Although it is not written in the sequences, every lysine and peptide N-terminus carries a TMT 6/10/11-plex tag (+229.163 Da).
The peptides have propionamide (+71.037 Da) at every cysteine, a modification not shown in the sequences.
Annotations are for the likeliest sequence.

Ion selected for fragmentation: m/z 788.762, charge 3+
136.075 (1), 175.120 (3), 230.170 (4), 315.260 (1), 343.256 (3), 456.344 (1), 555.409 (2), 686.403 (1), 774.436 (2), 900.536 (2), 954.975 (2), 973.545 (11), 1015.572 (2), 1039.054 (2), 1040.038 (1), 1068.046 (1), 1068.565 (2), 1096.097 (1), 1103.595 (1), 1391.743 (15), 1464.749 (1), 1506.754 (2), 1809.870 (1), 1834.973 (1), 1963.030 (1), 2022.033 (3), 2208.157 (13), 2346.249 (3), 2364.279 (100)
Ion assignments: y1 +R 175.12; y6 686.40; y8 +LT 900.54; y9 +D 1015.57; y12 +YGR 1391.74; y13 +D 1506.75; y16 +SSE 1809.87; y17 2+ +V 954.98; y18 +L 2022.03; b1 +L 343.26; b2 +L 456.34; b3 +V 555.41; b7 973.55; b11 1464.75; b15 1834.97; b16 +Q 1963.03; b17 2+ +N 1039.05; a1 315.26; parent 2364.28; Imm-Y 136.08; whole tag 230.17
Sequences that fit: {"LLVSSEDYGRDLTGVQNLR": 0.99}
Chemical formula: C99[13C]4H171N28[15N]O34
Calculated mass: 2363.2648 Da
Explained intensity: 86%
Taxon: Mus musculus
Measured neutral mass: 2363.264 Da
Residues the ladder does not order: S4-E6, Y8-R10, L12-T13, G14-V15

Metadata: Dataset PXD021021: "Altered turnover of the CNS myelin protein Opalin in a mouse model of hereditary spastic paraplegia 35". Sampled organism(s): Mus musculus. The sample: material: brain myelin; mixed conditions: wild type and FA2H knockout at 6, 13 and 17 months. Protein cleavage by trypsin. The spectra were recorded on LTQ Orbitrap Velos. The software merged each recognised isotope cluster into one peak at charge 1.